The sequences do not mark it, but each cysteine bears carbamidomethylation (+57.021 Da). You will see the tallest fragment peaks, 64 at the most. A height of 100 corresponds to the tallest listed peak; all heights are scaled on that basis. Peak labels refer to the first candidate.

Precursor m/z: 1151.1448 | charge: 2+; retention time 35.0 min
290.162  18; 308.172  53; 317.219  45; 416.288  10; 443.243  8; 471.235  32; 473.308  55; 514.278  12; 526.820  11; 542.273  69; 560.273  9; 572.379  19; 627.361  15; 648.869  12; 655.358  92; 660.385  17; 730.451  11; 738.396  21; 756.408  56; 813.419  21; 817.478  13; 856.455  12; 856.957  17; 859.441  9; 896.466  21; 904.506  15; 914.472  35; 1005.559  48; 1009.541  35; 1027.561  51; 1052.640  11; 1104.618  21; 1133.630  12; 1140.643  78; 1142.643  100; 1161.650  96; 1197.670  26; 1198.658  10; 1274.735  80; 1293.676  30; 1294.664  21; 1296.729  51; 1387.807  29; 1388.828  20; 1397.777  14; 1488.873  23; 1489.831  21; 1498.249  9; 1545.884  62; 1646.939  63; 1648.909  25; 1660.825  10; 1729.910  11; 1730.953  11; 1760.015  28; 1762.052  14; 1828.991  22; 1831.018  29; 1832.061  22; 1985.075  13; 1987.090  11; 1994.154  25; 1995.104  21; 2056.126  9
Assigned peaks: 290.162 b3-H2O, 308.172 b3, 317.219 y3, 416.288 y4, 443.243 a4, 471.235 b4, 473.308 y5, 514.278 a5, 542.273 b5, 572.379 y6, 627.361 a6, 648.869 b13 2+, 655.358 b6, 730.451 y8, 738.396 b7-H2O, 756.408 b7, 813.419 b8, 817.478 y9, 856.455 b18-H2O 2+, 856.957 b18-H2O 2+ isotope, 896.466 b9-H2O, 904.506 y10, 914.472 b9, 1005.559 y11, 1009.541 b10-H2O, 1027.561 b10, 1104.618 y12, 1140.643 b11, 1142.643 parent-NH3 2+, 1161.650 y13, 1197.670 b12, 1274.735 y14, 1296.729 b13, 1387.807 y15, 1397.777 b14, 1488.873 y16, 1545.884 y17, 1646.939 y18, 1729.910 b18, 1760.015 y19, 1828.991 b19, 1985.075 b21, 2056.126 b22
Best match: HGIYALTGTIIGVTSSSAVGVAVK
ID confidence: very high
Modifications: none | Elemental formula: C103H173N27O32 | Calculated monoisotopic mass: 2300.2740 Da | Precursor error: +0.5 ppm | Explained intensity: 81% | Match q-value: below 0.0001 | Protein: Lipoprotein (BHS09_33705, A0AAE6KWT9) | Residues: 92-115 | Observed mass: 2300.275 Da

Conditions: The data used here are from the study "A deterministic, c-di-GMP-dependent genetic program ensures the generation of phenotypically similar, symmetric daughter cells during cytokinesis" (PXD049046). organism=Myxococcus xanthus. Sample details: material: cells; treatment: biotin 100 µM and cephalexin 35 µg/ml; time: 4 h; medium: 1% CTT liquid medium; extract: streptavidin enrichment of biotinylated proteins, on-bead tryptic digest. The enzyme used for digestion was trypsin. Setup: Orbitrap Exploris 480, HCD.